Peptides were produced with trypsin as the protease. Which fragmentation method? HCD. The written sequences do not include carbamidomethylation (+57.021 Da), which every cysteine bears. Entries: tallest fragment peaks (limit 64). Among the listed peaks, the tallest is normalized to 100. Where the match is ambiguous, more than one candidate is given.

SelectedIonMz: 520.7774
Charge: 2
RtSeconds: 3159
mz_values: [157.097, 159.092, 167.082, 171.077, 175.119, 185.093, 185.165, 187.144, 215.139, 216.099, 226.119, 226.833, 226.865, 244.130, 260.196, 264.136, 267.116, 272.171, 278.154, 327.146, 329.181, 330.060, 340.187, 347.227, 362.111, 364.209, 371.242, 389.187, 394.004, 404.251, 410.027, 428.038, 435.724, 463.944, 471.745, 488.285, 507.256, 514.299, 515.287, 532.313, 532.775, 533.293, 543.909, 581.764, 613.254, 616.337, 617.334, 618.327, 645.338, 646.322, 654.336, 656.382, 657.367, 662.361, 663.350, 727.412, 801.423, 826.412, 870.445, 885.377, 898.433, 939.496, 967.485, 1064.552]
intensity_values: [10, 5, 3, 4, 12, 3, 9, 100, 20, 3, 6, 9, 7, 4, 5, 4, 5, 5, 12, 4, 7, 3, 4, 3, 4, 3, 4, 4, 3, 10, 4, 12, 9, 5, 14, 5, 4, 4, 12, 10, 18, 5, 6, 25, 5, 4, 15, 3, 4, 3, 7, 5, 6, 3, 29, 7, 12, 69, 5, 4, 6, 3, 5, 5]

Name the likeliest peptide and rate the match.
TLYMQGSLK (99%)

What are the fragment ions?
260.196  y2+
347.227  y3+
404.251  y4+
532.313  y5+
663.350  y6+
826.412  y7+
939.496  y8+
215.139  b2+
514.299  y5-H2O+
515.287  y5-NH3+
645.338  y6-H2O+
646.322  y6-NH3+
187.144  a2+

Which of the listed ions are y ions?
y2, y3, y4, y5, y6, y7 and y8.

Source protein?
Fe(3+) dicitrate transport protein FecA (fecA, P13036), residues 765 to 773.

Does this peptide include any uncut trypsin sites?
None present.

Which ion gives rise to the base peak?
mz=187.144; ion=a2+; description=the first 2 residues (TL), charge 1+, minus CO